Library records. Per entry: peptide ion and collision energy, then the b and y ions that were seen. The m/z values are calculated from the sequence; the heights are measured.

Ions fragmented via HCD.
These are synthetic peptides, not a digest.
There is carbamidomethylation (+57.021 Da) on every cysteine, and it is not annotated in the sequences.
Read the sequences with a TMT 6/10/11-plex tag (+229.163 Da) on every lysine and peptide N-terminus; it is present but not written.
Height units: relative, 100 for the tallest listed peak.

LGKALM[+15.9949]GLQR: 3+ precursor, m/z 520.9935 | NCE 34
175.119 100 (y1);
303.178 8 (y2);
343.254 25 (b1);
379.270 22 (b3^2);
414.789 52 (b4^2);
416.262 2 (y3);
471.331 75 (b5^2);
473.283 27 (y4);
544.849 18 (b6^2);
573.359 48 (b7^2);
609.863 18 (y9^2);
629.901 20 (b8^2);
693.931 15 (b9^2);
757.534 5 (b3)

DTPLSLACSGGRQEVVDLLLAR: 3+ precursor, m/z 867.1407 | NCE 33
175.119 25 (y1);
345.197 25 (b1);
585.408 75 (y5);
1008.007 100 (b17^2);
1077.589 25 (y20^2)

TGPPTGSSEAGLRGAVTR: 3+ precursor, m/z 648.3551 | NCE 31
175.119 42 (y1);
276.167 3 (y2);
331.218 27 (b1);
375.235 2 (y3);
388.239 31 (b2);
415.254 4 (y8^2);
446.272 2 (y4);
450.772 100 (y9^2);
485.292 5 (b3);
503.294 17 (y5);
558.810 3 (y11^2);
602.326 4 (y12^2);
630.836 6 (y13^2);
681.360 4 (y14^2);
683.393 9 (b5);
720.886 13 (b13^2);
729.887 11 (y15^2);
740.414 10 (b6);
778.413 41 (y16^2);
784.915 13 (b15^2);
806.924 68 (y17^2);
827.446 13 (b7);
834.449 26 (b16^2);
884.973 59 (b17^2);
914.478 6 (b8);
1043.521 39 (b9);
1114.558 5 (b10);
1171.579 5 (b11)

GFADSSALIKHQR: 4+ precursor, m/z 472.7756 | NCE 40
175.119 34 (y1);
220.622 5 (y3^2);
266.503 1 (y4^3);
287.192 36 (b1);
303.178 13 (y2);
304.198 2 (y5^3);
341.892 3 (y6^3);
365.571 1 (y7^3);
399.251 36 (y4^2);
434.260 100 (b2);
440.236 20 (y3);
455.793 51 (y5^2);
505.297 71 (b3);
512.335 52 (y6^2);
547.853 48 (y7^2);
591.369 29 (y8^2);
620.324 92 (b4);
634.885 15 (y9^2);
692.399 5 (y10^2);
707.356 16 (b5);
794.388 11 (b6);
797.494 5 (y4);
910.578 3 (y5);
978.509 1 (b8)